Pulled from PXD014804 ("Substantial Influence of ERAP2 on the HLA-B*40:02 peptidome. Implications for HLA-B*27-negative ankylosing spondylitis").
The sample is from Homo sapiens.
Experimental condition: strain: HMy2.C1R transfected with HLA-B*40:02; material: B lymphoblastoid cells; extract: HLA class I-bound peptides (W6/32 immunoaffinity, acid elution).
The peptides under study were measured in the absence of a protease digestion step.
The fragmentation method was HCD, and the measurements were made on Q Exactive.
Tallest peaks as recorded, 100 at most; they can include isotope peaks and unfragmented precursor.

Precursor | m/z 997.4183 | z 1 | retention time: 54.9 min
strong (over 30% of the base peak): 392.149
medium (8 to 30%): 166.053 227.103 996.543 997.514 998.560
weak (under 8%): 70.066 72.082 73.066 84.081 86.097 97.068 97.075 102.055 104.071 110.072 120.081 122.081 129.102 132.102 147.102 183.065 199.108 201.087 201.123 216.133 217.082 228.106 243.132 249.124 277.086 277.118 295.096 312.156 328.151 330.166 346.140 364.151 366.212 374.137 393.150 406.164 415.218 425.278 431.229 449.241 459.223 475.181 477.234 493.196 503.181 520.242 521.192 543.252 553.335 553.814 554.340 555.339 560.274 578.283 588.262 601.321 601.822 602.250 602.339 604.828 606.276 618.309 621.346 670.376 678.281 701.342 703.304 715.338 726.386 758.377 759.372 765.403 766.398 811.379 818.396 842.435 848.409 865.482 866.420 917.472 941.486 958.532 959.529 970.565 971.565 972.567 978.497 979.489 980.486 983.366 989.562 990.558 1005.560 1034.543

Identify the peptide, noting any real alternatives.
- FESLEPEM[+15.9949], probability 99%

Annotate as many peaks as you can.
392.149 → y3+
227.103 → internal-EP
166.053 → y1+
393.150 → y3+ isotope
277.086 → y2-H2O+
295.096 → y2+
503.181 → y4-H2O+
521.192 → y4+
374.137 → y3-H2O+
330.166 → internal-ESL
328.151 → y3-CH4SO+
277.118 → b2+
364.151 → b3+
86.097 → L/I immonium
459.223 → b4-H2O+
120.081 → F immonium
70.066 → P immonium
606.276 → b5+
243.132 → internal-LE
588.262 → b5-H2O+
201.123 → internal-SL
449.241 → a4+
312.156 → internal-ESL-H2O
477.234 → b4+
199.108 → internal-EP-CO
578.283 → a5+
102.055 → E immonium
249.124 → a2+
703.304 → y6-H2O+
217.082 → internal-ES
228.106 → internal-EP isotope